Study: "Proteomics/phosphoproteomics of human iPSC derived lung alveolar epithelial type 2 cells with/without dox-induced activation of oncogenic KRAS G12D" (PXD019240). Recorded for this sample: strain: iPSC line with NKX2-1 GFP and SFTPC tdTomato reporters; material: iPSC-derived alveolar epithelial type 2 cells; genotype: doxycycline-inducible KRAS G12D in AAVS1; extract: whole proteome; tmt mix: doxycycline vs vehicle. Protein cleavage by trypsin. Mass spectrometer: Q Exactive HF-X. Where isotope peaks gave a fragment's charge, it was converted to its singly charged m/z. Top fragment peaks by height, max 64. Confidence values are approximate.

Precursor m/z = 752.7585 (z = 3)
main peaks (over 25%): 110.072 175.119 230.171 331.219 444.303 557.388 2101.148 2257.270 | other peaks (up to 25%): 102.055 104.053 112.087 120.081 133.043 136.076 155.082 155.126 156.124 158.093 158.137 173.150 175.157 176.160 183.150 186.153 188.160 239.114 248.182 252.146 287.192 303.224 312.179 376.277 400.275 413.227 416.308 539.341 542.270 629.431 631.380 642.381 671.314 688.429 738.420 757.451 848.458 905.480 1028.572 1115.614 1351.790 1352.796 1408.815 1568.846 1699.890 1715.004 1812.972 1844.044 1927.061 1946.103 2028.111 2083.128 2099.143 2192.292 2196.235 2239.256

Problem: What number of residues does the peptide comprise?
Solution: It contains 15 residues.

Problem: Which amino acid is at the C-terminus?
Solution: Arginine, i.e. R.

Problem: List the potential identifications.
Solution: [+229.1629]-TILMC[+57.0215]GPLIK[+229.1629]EETHR
Posterior probability: 99%

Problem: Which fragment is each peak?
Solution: imm(E) = 102.055, imm(M) = 104.053, imm(H) = 110.072, imm(R-NH3) = 112.087, imm(C(cam)) = 133.043, internal-GP = 155.082, y1-NH3 = 158.093, y1 = 175.119, intact tag = 230.171, internal-TH = 239.114, a1 = 303.224, y2 = 312.179, b1 = 331.219, y3 = 413.227, a2 = 416.308, b2 = 444.303, y4 = 542.270, b3 = 557.388, y5 = 671.314, b4 = 688.429, b5 = 848.458, b6 = 905.480, y6 = 1028.572, b8 = 1115.614, y9 = 1351.790, y10 = 1408.815, y11 = 1568.846, y12 = 1699.890, b11 = 1715.004, y13 = 1812.972, b12 = 1844.044

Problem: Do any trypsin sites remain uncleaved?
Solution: The number of missed sites is 1: after K10.

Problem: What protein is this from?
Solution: Proline-, glutamic acid- and leucine-rich protein 1 (PELP1, Q8IZL8), residues 532 to 546.

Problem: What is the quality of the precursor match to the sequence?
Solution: Error 0.0 ppm vs. calculated m/z 752.7585.